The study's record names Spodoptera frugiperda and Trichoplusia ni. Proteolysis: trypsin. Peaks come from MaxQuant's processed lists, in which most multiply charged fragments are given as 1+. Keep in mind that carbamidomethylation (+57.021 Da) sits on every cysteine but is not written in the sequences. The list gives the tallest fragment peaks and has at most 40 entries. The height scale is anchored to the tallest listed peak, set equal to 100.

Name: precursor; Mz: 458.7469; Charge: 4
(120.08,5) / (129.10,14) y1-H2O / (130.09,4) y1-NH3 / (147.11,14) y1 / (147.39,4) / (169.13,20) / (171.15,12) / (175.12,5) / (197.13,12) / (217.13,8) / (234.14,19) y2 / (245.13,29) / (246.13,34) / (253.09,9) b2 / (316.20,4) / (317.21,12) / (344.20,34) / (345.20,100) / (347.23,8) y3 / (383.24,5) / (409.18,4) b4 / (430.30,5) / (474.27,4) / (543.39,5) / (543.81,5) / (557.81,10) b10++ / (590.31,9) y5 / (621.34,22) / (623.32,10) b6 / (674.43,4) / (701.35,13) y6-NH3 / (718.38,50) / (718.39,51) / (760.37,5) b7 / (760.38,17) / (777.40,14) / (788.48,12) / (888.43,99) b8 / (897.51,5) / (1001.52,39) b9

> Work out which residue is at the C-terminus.
K (lysine).

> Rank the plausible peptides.
HDGVTLHQLLQNEISK
How sure: 99%

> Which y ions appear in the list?
y1, y2, y3 and y5.

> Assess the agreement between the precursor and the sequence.
Since the calculated m/z is 458.7470, the error works out to -0.2 ppm.

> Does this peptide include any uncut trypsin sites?
Zero missed sites.